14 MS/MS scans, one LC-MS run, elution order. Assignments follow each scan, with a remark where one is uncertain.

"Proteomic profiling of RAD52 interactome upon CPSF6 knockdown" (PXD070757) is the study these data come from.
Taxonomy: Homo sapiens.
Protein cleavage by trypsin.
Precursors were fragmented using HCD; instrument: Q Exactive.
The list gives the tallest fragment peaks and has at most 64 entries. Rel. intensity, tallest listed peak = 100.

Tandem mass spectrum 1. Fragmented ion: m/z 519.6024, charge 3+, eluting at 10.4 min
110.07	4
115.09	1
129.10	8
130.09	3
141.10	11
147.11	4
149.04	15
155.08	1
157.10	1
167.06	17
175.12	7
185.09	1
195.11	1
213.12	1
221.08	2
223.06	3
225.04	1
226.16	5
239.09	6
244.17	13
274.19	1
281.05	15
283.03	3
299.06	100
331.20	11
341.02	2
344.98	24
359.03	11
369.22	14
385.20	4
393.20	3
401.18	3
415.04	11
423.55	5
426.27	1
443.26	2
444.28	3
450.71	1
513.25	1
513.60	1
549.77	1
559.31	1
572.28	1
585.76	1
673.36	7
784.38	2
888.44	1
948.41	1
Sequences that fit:
  [Carbamidomethyl]-KKEEPSQNDISPK, probability 25%
  KK[Carbamidomethyl]EEPSQNDISPK, probability 5%
Peaks accounted for under the best match: 129.10 = y1-H2O, 130.09 = y1-NH3, 147.11 = y1, 157.10 = y3-H2O(2+), 226.16 = y2-H2O, 244.17 = y2, 331.20 = y3, 426.27 = y4-H2O, 443.26 = b3, 444.28 = y4, 513.60 = parent-H2O(3+), 559.31 = y5, 673.36 = y6, 784.38 = y7-NH3, 888.44 = y8

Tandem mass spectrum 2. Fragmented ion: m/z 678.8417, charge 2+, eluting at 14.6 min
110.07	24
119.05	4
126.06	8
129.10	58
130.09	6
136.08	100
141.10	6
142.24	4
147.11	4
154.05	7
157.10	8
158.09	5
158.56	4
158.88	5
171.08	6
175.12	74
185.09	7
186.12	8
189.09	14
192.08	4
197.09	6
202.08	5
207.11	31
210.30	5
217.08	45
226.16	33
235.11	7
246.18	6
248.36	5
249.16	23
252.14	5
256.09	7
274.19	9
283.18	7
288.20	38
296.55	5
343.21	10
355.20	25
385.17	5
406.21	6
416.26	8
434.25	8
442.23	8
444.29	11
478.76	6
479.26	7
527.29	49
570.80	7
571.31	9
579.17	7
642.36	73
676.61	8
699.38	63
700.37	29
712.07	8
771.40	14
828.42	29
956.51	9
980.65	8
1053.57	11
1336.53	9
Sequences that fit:
  SESPK[Carbamidomethyl]EPEQLR, probability 35%
  SESPKE[Carbamidomethyl]PEQLR, probability 25%
  SESPKEPE[Carbamidomethyl]QLR, probability 15%
Peaks accounted for under the best match: 158.09 = y1-NH3, 175.12 = y1, 189.09 = a2, 217.08 = b2, 288.20 = y2, 416.26 = y3, 478.76 = y7(2+), 479.26 = y7(2+)+i, 527.29 = y8(2+), 570.80 = y9(2+), 642.36 = y5, 771.40 = y6, 956.51 = y7, 1053.57 = y8

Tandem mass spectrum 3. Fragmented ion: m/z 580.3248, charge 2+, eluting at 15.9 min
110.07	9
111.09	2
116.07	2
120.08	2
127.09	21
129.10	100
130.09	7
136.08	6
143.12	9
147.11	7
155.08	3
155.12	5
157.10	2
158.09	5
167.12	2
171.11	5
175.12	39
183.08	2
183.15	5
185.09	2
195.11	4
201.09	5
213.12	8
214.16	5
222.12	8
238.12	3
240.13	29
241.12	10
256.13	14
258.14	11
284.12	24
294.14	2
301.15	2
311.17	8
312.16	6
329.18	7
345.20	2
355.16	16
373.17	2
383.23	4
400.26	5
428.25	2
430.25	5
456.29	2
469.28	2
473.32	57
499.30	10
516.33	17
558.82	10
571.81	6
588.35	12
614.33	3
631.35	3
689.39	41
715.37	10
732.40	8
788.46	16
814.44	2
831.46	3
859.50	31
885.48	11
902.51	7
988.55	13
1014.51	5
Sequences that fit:
  KEAVTDGLK[Carbamyl]R, probability 60%
  [Carbamyl]-KEAVTDGLKR, probability 15%
Peaks accounted for under the best match: 158.09 = y1-NH3, 175.12 = y1, 240.13 = b2-H2O, 241.12 = b2-NH3, 258.14 = b2, 311.17 = b3-H2O, 312.16 = b3-NH3, 329.18 = b3, 373.17 = VTDG internal, 400.26 = a4, 428.25 = b4, 499.30 = y4-NH3, 516.33 = y4, 571.81 = parent-NH3(2+), 614.33 = y5-NH3, 631.35 = y5, 715.37 = y6-NH3, 732.40 = y6, 814.44 = b8, 831.46 = y7, 885.48 = y8-NH3, 902.51 = y8, 1014.51 = y9-NH3

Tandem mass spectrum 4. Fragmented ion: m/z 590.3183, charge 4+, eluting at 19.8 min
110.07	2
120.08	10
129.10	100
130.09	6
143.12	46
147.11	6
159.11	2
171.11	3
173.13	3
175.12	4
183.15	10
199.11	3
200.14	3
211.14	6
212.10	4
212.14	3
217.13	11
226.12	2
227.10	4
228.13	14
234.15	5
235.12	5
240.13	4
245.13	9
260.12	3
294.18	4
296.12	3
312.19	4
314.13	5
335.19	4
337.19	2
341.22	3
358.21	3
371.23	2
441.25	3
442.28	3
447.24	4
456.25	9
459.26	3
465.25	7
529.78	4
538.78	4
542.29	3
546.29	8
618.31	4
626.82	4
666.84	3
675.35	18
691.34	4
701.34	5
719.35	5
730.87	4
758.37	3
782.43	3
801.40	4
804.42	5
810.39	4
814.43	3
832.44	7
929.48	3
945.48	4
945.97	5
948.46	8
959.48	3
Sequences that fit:
  [Carbamidomethyl]-LGIKPESVQPHRPTTNPNTSK, probability 85%
Bond coverage: 13 of 20; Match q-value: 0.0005; Stretches of unproven order: P5-E6, V8-Q9, H11-R12, P13-N16, P17-N18
Peaks accounted for: 110.07 = H immonium, 129.10 = y1-H2O, 130.09 = y1-NH3, 143.12 = a1, 147.11 = y1, 171.11 = b1, 200.14 = a2, 228.13 = b2, 234.15 = y2, 296.12 = PES-H2O internal, 314.13 = PES internal, 335.19 = y3, 341.22 = b3, 546.29 = y5, 618.31 = y11-NH3(2+), 626.82 = y11(2+), 666.84 = y12-NH3(2+), 675.35 = y12(2+), 730.87 = y13-NH3(2+), 782.43 = b7, 832.44 = y15(2+), 945.48 = y17(2+), 945.97 = y17(2+)+i, 959.48 = y9

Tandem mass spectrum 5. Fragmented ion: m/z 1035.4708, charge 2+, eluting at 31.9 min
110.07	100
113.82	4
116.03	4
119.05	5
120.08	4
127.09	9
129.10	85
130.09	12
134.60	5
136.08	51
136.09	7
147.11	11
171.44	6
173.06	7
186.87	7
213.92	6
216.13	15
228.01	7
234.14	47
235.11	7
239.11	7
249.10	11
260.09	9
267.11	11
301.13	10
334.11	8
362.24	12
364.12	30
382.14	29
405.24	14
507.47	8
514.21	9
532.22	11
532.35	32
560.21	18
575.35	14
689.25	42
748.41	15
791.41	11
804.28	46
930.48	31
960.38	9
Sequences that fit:
  DGSYHEDVGYGVSEGLK[Carbamyl]SK, probability 75%
Peaks accounted for: 110.07 = H immonium, 129.10 = y1-H2O, 130.09 = y1-NH3, 136.08 = Y immonium, 147.11 = y1, 173.06 = b2, 216.13 = y2-H2O, 234.14 = y2, 239.11 = HE-CO internal, 249.10 = HE-H2O internal, 260.09 = b3, 267.11 = HE internal, 301.13 = YH internal, 364.12 = HED-H2O internal, 382.14 = HED internal, 405.24 = y3, 560.21 = b5, 575.35 = y5, 689.25 = b6, 791.41 = y7, 804.28 = b7, 930.48 = y9-NH3, 960.38 = b9

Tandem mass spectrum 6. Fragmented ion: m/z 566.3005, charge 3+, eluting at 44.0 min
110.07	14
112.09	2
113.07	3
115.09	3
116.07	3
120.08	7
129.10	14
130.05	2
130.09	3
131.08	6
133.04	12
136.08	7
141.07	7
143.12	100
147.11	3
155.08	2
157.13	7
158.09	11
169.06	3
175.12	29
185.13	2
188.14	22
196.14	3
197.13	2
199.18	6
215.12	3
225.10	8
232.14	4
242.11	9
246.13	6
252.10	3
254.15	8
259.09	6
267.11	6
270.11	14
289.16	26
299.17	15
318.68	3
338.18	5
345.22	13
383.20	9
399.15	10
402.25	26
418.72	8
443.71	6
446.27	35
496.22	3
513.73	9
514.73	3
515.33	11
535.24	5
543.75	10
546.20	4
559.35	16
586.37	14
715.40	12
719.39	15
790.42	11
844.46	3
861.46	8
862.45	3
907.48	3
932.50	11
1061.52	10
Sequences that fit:
  [Carbamidomethyl]-LQISHEAAAC[Carbamidomethyl]ITGLR, probability 75%
Peaks accounted for: 110.07 = H immonium, 112.09 = R-NH3 immonium, 133.04 = C(cam) immonium, 143.12 = a1, 158.09 = y1-NH3, 175.12 = y1, 225.10 = SH internal, 267.11 = HE internal, 299.17 = b2, 318.68 = b5(2+), 338.18 = ISH internal, 345.22 = y3, 383.20 = b6(2+), 418.72 = b7(2+), 446.27 = y4, 559.35 = y5, 719.39 = y6, 790.42 = y7, 861.46 = y8, 932.50 = y9

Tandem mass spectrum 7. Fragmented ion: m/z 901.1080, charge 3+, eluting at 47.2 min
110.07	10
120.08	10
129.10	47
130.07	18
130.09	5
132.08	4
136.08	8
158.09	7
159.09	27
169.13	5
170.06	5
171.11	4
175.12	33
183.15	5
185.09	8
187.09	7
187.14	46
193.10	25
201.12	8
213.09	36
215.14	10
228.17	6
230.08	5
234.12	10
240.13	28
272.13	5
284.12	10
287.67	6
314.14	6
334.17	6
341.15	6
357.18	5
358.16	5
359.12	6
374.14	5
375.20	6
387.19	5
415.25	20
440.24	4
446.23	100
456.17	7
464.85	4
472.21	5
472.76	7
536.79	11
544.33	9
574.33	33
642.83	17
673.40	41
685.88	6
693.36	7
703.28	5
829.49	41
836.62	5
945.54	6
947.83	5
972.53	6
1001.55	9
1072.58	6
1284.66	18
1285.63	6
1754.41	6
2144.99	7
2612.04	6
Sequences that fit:
  [Carbamyl]-TLEDNSEKWAVTPDAGDGVVKPSSR, probability 90%
Bond coverage: 11 of 24; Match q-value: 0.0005; Stretches of unproven order: T1-E3, D4-S6, E7-V11, P13-D14, A15-G16, G18-V19, P22-S24
Peaks accounted for: 158.09 = y1-NH3, 159.09 = W immonium, 171.11 = AV internal, 175.12 = y1, 185.09 = PS internal, 201.12 = VT internal, 213.09 = PD internal, 228.17 = VK internal, 240.13 = b2-H2O, 272.13 = DGV internal, 284.12 = PDA internal, 287.67 = y5(2+), 314.14 = TPD internal, 341.15 = PDAG internal, 358.16 = LED internal, 359.12 = EDN internal, 387.19 = b3, 415.25 = y8(2+), 446.23 = y4, 456.17 = PDAGD internal, 472.76 = y9(2+), 536.79 = y11(2+), 574.33 = y5, 642.83 = y13(2+), 673.40 = y6, 693.36 = y14(2+), 703.28 = b6, 829.49 = y8, 1072.58 = y11, 1284.66 = y13

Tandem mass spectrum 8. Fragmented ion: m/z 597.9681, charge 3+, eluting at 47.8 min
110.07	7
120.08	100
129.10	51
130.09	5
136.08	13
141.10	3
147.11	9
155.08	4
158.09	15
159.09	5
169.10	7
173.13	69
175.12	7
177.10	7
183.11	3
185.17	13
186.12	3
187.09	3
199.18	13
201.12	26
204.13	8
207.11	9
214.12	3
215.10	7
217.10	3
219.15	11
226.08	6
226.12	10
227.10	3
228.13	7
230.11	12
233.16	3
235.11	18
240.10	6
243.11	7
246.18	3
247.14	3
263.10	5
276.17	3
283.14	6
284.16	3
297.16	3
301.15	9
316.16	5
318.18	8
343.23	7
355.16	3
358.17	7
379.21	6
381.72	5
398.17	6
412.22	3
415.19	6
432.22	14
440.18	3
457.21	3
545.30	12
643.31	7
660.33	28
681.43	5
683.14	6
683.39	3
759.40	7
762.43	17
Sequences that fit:
  SITQQNVDFVDLNNGK, probability 99%
Bond coverage: 8 of 15; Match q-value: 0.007; Stretches of unproven order: S1-I2, T3-F9
Peaks accounted for: 120.08 = F immonium, 129.10 = y1-H2O, 130.09 = y1-NH3, 147.11 = y1, 173.13 = a2, 183.11 = b2-H2O, 186.12 = y2-H2O, 201.12 = b2, 204.13 = y2, 214.12 = NV internal, 215.10 = VD internal, 219.15 = FV-CO internal, 228.13 = LN internal, 230.11 = TQ internal, 243.11 = QN internal, 247.14 = FV internal, 263.10 = DF internal, 284.16 = b3-H2O, 301.15 = y3-NH3, 318.18 = y3, 358.17 = TQQ internal, 412.22 = b4-H2O, 415.19 = y4-NH3, 432.22 = y4, 457.21 = QNVD internal, 545.30 = y5, 643.31 = y6-NH3, 660.33 = y6, 759.40 = y7

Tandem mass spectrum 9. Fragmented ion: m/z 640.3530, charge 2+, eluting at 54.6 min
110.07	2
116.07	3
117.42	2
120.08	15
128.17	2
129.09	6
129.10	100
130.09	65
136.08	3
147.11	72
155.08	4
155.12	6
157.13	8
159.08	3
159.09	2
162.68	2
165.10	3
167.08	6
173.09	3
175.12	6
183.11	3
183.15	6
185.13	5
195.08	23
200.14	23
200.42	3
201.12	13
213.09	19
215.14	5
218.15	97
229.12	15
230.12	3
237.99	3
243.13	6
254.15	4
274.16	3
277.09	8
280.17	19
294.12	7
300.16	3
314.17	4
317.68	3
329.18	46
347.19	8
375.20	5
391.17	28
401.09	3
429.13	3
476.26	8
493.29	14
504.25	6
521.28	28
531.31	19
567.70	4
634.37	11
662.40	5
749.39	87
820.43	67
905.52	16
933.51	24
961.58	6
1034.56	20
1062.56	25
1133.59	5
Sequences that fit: unassigned

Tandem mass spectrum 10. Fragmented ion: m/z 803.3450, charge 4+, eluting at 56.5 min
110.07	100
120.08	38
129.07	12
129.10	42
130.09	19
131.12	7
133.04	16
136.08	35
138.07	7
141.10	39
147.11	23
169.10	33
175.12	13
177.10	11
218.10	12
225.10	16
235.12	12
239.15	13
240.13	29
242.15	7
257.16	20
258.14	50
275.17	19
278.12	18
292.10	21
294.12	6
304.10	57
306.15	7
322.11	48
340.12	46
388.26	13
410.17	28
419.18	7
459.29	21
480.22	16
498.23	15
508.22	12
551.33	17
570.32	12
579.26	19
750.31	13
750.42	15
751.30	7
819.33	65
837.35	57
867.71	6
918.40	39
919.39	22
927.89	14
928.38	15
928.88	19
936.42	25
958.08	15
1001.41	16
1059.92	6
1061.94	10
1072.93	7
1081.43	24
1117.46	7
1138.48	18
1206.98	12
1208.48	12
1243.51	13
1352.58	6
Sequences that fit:
  DSHPAAGGGSVLC[Carbamidomethyl]FGQC[Carbamidomethyl]QYTAEEYQAIQK with a calcium ion in place of two protons (+37.947 Da) (unlocalised), probability 90%
Peaks accounted for: 110.07 = H immonium, 120.08 = F immonium, 129.07 = AG internal, 129.10 = y1-H2O, 130.09 = y1-NH3, 133.04 = C(cam) immonium, 136.08 = Y immonium, 141.10 = PA-CO internal, 147.11 = y1, 169.10 = PA internal, 225.10 = SH internal, 235.12 = HP internal, 240.13 = PAA internal, 242.15 = IQ internal, 257.16 = y2-H2O, 258.14 = y2-NH3, 275.17 = y2, 322.11 = b3-H2O, 340.12 = b3, 388.26 = y3, 410.17 = b10-H2O(2+), 419.18 = b10(2+), 459.29 = y4, 480.22 = a5, 508.22 = b5, 570.32 = y5-NH3, 579.26 = b6, 750.31 = b9, 750.42 = y6, 819.33 = b10-H2O, 837.35 = b10, 918.40 = b11-H2O, 927.89 = y15(2+), 936.42 = b11, 1001.41 = y16(2+), 1072.93 = y17-NH3(2+), 1081.43 = y17(2+)

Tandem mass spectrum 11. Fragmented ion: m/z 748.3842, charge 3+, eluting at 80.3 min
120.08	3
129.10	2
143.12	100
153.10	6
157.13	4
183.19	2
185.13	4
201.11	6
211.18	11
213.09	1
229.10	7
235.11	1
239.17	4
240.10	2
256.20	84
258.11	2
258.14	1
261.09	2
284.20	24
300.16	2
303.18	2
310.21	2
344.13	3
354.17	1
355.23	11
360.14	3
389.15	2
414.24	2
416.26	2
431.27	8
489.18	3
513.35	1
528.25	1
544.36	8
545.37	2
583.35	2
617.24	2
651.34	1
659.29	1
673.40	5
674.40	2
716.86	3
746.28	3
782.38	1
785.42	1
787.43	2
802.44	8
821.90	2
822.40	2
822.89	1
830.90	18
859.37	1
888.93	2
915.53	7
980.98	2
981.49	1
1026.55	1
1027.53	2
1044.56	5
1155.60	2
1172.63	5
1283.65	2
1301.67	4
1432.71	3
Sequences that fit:
  [Carbamidomethyl]-LLALDPMMEQEIEEIRQK, probability 75%
Peaks accounted for: 129.10 = y1-H2O, 143.12 = a1, 157.13 = LA-CO internal, 185.13 = LA internal, 201.11 = PM-CO internal, 213.09 = DP internal, 229.10 = PM internal, 240.10 = EQ-H2O internal, 256.20 = a2, 258.11 = EQ internal, 258.14 = y2-NH3, 261.09 = ME internal, 284.20 = b2, 300.16 = ALD internal, 344.13 = DPM internal, 355.23 = b3, 360.14 = PMM internal, 389.15 = MEQ internal, 414.24 = y3-NH3, 431.27 = y3, 489.18 = PMME internal, 544.36 = y4, 583.35 = b5, 617.24 = PMMEQ internal, 651.34 = y10(2+), 673.40 = y5, 716.86 = y11(2+), 746.28 = PMMEQE internal, 782.38 = y12(2+), 785.42 = y6-NH3, 802.44 = y6, 821.90 = y13-H2O(2+), 822.40 = y13-NH3(2+), 830.90 = y13(2+), 915.53 = y7, 1026.55 = y8-H2O, 1027.53 = y8-NH3, 1044.56 = y8, 1155.60 = y9-NH3, 1172.63 = y9, 1283.65 = y10-H2O, 1301.67 = y10, 1432.71 = y11

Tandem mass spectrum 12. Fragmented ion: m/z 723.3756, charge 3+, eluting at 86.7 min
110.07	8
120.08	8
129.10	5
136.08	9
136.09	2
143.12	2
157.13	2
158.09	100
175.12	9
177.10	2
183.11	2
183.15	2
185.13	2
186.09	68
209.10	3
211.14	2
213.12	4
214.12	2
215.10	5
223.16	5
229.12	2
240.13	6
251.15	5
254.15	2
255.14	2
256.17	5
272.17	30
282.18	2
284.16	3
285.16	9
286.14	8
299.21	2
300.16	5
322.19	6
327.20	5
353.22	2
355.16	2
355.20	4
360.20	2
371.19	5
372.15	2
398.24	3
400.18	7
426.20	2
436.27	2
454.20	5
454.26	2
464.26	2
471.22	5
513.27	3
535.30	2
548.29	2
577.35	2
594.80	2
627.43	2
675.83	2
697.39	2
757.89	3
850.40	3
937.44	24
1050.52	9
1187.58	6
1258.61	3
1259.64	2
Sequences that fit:
  [Carbamidomethyl]-GAVDALAAALAHISGASSFEPR, probability 75%
Peaks accounted for: 110.07 = H immonium, 120.08 = F immonium, 157.13 = AL-CO internal, 158.09 = a2, 175.12 = y1, 185.13 = AL internal, 186.09 = b2, 209.10 = AH internal, 214.12 = AAA internal, 215.10 = VD internal, 223.16 = HI-CO internal, 251.15 = HI internal, 255.14 = y2-NH3, 256.17 = ALA internal, 272.17 = y2, 285.16 = b3, 286.14 = AVD internal, 300.16 = DAL internal, 322.19 = LAH internal, 327.20 = ALAA internal, 371.19 = DALA internal, 400.18 = b4, 471.22 = b5, 548.29 = y4, 850.40 = y8, 937.44 = y9, 1050.52 = y10, 1187.58 = y11, 1258.61 = y12

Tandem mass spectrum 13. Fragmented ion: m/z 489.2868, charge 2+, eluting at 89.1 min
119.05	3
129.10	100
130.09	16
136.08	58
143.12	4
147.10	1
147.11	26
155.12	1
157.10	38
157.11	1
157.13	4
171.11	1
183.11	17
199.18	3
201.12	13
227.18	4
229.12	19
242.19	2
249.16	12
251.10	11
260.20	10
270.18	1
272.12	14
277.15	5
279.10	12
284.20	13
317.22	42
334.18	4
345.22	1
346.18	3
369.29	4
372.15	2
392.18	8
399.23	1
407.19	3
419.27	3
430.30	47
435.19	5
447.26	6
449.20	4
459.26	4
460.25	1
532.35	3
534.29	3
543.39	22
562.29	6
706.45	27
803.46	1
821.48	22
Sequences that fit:
  [Carbamyl]-LDYILGLK, probability 90%
Bond coverage: 7 of 7; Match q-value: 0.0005; Stretches of unproven order: none
Peaks accounted for: 129.10 = a1, 130.09 = y1-NH3, 136.08 = Y immonium, 143.12 = LG-CO internal, 147.11 = y1, 157.10 = b1, 171.11 = LG internal, 199.18 = IL-CO internal, 227.18 = IL internal, 242.19 = y2-H2O, 249.16 = YI-CO internal, 251.10 = DY-CO internal, 260.20 = y2, 272.12 = b2, 277.15 = YI internal, 279.10 = DY internal, 284.20 = ILG internal, 317.22 = y3, 345.22 = y6-NH3(2+), 392.18 = DYI internal, 407.19 = a3, 430.30 = y4, 435.19 = b3, 447.26 = YILG internal, 543.39 = y5, 706.45 = y6, 803.46 = y7-H2O, 821.48 = y7

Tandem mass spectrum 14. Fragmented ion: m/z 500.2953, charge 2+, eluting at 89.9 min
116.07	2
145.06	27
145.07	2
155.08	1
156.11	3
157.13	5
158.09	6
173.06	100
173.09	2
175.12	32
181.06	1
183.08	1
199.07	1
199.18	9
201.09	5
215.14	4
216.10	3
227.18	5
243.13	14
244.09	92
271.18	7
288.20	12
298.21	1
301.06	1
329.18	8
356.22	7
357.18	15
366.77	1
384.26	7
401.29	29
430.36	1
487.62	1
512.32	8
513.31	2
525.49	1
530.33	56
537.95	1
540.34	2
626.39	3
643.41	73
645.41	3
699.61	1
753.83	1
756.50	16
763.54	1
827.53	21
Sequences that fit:
  [Carbamyl]-EALLELLR, probability 90%
Bond coverage: 7 of 7; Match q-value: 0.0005; Stretches of unproven order: none
Peaks accounted for: 145.06 = a1, 158.09 = y1-NH3, 173.06 = b1, 175.12 = y1, 199.18 = LL-CO internal, 215.14 = LE-CO internal, 216.10 = a2, 227.18 = LL internal, 243.13 = LE internal, 244.09 = b2, 271.18 = y2-NH3, 288.20 = y2, 298.21 = ALL internal, 329.18 = a3, 356.22 = LLE internal, 357.18 = b3, 384.26 = y3-NH3, 401.29 = y3, 512.32 = y4-H2O, 530.33 = y4, 626.39 = y5-NH3, 643.41 = y5, 756.50 = y6, 827.53 = y7